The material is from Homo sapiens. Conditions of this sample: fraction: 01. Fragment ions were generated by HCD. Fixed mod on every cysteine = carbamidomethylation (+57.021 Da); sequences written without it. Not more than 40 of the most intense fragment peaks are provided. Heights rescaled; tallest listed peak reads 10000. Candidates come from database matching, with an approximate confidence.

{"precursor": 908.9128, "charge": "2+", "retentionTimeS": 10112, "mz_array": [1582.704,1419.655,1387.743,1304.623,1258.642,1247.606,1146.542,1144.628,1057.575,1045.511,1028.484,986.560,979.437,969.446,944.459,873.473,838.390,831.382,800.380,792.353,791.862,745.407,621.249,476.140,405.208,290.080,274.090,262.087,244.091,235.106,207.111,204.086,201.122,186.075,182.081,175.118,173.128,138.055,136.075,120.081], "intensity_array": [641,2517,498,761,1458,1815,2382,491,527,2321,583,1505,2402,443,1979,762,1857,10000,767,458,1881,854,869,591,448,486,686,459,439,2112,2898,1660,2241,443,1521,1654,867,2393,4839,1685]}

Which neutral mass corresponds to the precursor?
Computed: 1815.811 Da. Method: (m/z − 1.00728) × 2.

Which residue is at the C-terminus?
The residue is arginine (R).

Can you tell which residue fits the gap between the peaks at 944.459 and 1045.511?
The peaks are 101.052 apart, matching threonine (T) with residue mass 101.048.

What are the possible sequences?
SFYN[+0.9840]GTTTLPISDEDR, 0.99

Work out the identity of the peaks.
y1 (175.118), y5 (621.249), y7 (831.382), y8 (944.459), y9 (1045.511), y11 (1247.606), y12 (1304.623), y13 (1419.655), y14 (1582.704), y14²⁺ (791.862), b2 (235.106), y9-NH3 (1028.484), a2 (207.111), internal-IS-CO (173.128), internal-IS (201.122), immonium F (120.081), immonium Y (136.075)

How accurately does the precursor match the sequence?
Calculation gives m/z 908.9154, hence an error of -2.9 ppm.

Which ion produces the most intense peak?
m/z 831.382 is due to y7, that is, the last 7 residues (PISDEDR), charge 1+.